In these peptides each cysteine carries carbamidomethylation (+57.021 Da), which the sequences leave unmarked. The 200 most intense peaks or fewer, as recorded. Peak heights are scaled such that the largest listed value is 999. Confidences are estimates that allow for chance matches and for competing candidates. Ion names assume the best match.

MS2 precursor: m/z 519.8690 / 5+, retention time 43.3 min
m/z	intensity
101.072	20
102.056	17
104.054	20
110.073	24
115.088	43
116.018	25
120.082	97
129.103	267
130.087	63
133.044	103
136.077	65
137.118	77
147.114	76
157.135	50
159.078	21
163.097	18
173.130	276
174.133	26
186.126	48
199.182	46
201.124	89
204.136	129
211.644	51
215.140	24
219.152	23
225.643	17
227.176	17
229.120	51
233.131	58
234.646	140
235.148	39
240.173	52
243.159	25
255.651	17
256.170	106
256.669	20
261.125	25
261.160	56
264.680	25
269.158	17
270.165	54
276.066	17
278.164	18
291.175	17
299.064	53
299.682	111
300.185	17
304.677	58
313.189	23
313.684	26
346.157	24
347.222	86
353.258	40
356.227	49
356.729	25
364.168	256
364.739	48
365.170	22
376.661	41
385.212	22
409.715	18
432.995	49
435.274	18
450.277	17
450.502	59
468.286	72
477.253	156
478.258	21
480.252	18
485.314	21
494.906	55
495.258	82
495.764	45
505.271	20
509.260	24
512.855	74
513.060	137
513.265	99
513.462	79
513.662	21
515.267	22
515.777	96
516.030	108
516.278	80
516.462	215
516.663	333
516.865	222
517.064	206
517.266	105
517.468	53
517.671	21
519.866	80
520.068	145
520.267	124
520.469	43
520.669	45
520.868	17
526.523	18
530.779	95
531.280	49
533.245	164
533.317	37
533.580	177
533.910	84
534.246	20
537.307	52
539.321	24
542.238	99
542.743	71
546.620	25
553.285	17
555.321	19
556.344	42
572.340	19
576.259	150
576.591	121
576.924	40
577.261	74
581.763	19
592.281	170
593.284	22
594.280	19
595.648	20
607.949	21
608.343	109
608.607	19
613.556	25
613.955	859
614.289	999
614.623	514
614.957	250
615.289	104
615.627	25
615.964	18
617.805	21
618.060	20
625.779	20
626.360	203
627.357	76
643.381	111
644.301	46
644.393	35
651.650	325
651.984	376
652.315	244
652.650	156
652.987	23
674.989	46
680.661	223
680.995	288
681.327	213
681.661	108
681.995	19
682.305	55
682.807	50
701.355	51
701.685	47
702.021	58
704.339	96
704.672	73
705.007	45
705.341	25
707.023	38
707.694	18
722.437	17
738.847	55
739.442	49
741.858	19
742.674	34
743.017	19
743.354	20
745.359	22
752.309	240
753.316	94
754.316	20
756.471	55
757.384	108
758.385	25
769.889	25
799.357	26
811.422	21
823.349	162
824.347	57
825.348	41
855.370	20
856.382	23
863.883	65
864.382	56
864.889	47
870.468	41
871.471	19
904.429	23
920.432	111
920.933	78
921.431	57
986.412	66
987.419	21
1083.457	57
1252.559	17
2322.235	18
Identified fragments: 147.114 is y1 +K, 204.136 is y2 +G, 364.168 is y3 +C, 477.253 is y4 +I, 592.281 is y5 +D, 752.309 is y6 +C, 376.661 is y6^2, 823.349 is y7 +A, 986.412 is y8 +Y, 1083.457 is y9 +P, 542.238 is y9^2, 741.858 is y12^2 +RDK, 494.906 is y12^3, 799.357 is y13^2 +D, 533.245 is y13^3, 863.883 is y14^2 +E, 576.259 is y14^3, 920.432 is y15^2 +L, 613.955 is y15^3, 651.650 is y16^3 +I, 680.661 is y17^3 +S, 704.339 is y18^3 +A, 742.674 is y19^3 +D, 129.103 is b2^2 +KK, 485.314 is b4 +LD, 243.159 is b4^2, 556.344 is b5 +A, 643.381 is b6 +S, 756.471 is b7 +I, 435.274 is b8^2 +L, 537.307 is b14^3, 707.023 is b18^3, 130.087 is y1-17, 186.126 is y2-18, 346.157 is y3-18, 855.370 is y14-17^2, 240.173 is b2-17, 353.258 is b3-17, 468.286 is b4-17, 234.646 is b4-17^2, 539.321 is b5-17, 270.165 is b5-17^2, 626.360 is b6-17, 313.189 is b6-18^2, 313.684 is b6-17^2, 739.442 is b7-17, 516.462 is precursor-17^5, 519.866 is precursor^5, 159.078 is int AS, 173.130 is int SI-28, 199.182 is int IL-28, 201.124 is int SI, 227.176 is int IL, 229.120 is int LD, 233.131 is int PY-28, 261.125 is int PY, 276.066 is int CD, 102.056 is imm E, 133.044 is imm C(cam), 136.077 is imm Y, 174.133 is int SI-28 M+1, 235.148 is b4-17^2 M+1, 365.170 is y3 M+1, 478.258 is y4 M+1, 516.663 is precursor-17^5 M+1, 516.865 is precursor-17^5 M+2, 517.064 is precursor-17^5 M+3, 520.068 is precursor^5 M+1, 520.267 is precursor^5 M+2, 520.469 is precursor^5 M+3, 533.580 is y13^3 M+1, 533.910 is y13^3 M+2, 534.246 is y13^3 M+3, 542.743 is y9^2 M+1, 576.591 is y14^3 M+1, 576.924 is y14^3 M+2, 577.261 is y14^3 M+3, 593.284 is y5 M+1, 614.289 is y15^3 M+1, 614.623 is y15^3 M+2, 614.957 is y15^3 M+3, 651.984 is y16^3 M+1, 652.315 is y16^3 M+2, 652.650 is y16^3 M+3, 680.995 is y17^3 M+1, 681.327 is y17^3 M+2, 681.661 is y17^3 M+3, 704.672 is y18^3 M+1, 705.007 is y18^3 M+2, 705.341 is y18^3 M+3, 753.316 is y6 M+1, 754.316 is y6 M+2, 824.347 is y7 M+1, 825.348 is y7 M+2, 864.382 is y14^2 M+1, 864.889 is y14^2 M+2, 920.933 is y15^2 M+1, 921.431 is y15^2 M+2, 987.419 is y8 M+1
Peptide: KKLDASILEDRDKPYACDICGK
Confidence in the match: firm
PTMs: only the fixed ones; Precursor mass error: +9.8 ppm; Protein match: Zinc finger protein ubi-d4 (DPF2, Q92785); Position in protein: 195-216; Protein's organism: Homo sapiens

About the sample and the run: Taxon: Homo sapiens. Sample details: extract: whole proteome; method: triplex SILAC (light/medium/heavy), basic reversed-phase fractionation, Q Exactive; silac mix: light lenalidomide 1 uM, medium lenalidomide 10 uM, heavy DMSO; fraction: 01. Proteins were cut into peptides with trypsin. Fragmentation | HCD.